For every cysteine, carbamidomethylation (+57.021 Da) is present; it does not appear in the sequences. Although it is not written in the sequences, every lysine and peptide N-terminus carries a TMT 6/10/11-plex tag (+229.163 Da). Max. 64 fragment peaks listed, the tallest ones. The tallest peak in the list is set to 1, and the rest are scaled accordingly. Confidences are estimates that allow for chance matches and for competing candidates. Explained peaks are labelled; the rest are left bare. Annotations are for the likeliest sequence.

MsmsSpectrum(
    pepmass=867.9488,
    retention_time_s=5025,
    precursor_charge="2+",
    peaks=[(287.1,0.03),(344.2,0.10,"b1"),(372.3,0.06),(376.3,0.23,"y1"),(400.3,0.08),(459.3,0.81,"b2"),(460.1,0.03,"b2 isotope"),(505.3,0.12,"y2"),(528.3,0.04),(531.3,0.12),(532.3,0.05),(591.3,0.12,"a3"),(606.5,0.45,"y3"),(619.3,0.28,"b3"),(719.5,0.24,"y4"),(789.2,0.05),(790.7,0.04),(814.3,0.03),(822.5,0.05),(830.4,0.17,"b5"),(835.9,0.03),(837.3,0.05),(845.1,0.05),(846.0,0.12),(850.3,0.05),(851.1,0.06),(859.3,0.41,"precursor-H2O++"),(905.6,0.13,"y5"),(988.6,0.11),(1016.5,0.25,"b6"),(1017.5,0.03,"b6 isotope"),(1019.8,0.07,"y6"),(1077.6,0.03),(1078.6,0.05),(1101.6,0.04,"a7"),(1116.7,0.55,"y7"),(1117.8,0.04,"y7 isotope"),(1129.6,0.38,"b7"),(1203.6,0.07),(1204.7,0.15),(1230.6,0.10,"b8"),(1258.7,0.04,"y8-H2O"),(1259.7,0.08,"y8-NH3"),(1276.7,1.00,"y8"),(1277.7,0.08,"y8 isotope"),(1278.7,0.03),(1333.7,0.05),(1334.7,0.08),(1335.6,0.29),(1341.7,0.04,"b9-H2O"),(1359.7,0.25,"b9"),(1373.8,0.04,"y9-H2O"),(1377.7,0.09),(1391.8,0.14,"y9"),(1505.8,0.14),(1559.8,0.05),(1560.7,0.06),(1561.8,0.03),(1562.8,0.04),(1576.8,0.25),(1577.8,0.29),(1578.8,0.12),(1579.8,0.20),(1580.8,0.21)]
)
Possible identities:
  NDCPNWITEK 99%
Molecular formula: C70[13C]8H121N17[15N]2O23S
Calculated mass: 1733.8813 Da
Share of listed intensity explained: 66%
Bonds covered: 9 of 9
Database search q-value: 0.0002
Taxon: Homo sapiens

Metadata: The sample is from Homo sapiens. Peptides were generated by digestion with trypsin. Fragmentation: CID; instrument: Orbitrap Fusion Lumos. Fragment tolerance: 0.5 m/z.